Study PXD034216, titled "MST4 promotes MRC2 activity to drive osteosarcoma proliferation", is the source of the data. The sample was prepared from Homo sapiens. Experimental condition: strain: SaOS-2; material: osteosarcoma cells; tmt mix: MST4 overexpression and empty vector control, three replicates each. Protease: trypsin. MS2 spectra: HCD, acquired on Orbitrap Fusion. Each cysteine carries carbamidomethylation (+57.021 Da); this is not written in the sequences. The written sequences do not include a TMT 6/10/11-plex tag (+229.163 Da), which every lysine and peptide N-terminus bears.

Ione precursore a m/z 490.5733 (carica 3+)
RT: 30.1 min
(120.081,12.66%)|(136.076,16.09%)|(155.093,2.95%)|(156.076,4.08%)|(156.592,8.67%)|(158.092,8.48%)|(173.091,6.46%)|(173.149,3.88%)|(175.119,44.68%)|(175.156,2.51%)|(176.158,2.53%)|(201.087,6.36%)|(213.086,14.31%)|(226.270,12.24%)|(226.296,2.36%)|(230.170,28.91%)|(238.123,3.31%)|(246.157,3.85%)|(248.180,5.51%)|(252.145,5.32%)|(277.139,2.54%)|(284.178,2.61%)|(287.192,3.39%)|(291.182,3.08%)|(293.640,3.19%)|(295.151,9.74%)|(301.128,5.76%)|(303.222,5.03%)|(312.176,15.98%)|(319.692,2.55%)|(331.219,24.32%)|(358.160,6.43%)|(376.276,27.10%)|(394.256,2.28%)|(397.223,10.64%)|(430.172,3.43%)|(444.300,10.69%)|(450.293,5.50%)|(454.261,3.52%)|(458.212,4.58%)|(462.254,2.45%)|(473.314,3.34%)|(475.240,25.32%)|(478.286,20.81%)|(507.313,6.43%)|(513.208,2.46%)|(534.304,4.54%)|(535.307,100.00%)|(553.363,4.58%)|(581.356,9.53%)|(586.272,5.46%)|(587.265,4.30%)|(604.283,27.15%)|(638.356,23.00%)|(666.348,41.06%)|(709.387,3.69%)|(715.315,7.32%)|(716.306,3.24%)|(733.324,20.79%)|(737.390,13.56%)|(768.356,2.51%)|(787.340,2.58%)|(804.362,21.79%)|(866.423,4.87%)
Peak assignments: 175.119 = y1 +R; 312.176 = y2 +H; 156.592 = y2++; 475.240 = y3 +Y; 238.123 = y3++; 604.283 = y4 +E; 733.324 = y5 +E; 804.362 = y6 +A; 331.219 = b1 +T; 478.286 = b2 +F; 535.307 = b3 +G; 666.348 = b4 +M; 737.390 = b5 +A; 866.423 = b6 +E; 158.092 = y1-NH3; 295.151 = y2-NH3; 458.212 = y3-NH3; 586.272 = y4-H2O; 293.640 = y4-H2O++; 715.315 = y5-H2O; 358.160 = y5-H2O++; 787.340 = y6-NH3; 303.222 = a1; 450.293 = a2; 507.313 = a3; 638.356 = a4; 709.387 = a5; 173.091 = int AE-CO; 201.087 = int AE; 301.128 = int YH; 430.172 = int EYH; 120.081 = Imm-F; 136.076 = Imm-Y; 230.170 = tag ion
Matches: {"TFGMAEEYHR": 0.99}
Mods: only the fixed ones | Molecular formula: C62[13C]4H97N16[15N]O19S | Error: +0.6 ppm | Share of listed intensity explained: 77% | Organism: Homo sapiens | Measured neutral mass: 1468.698 Da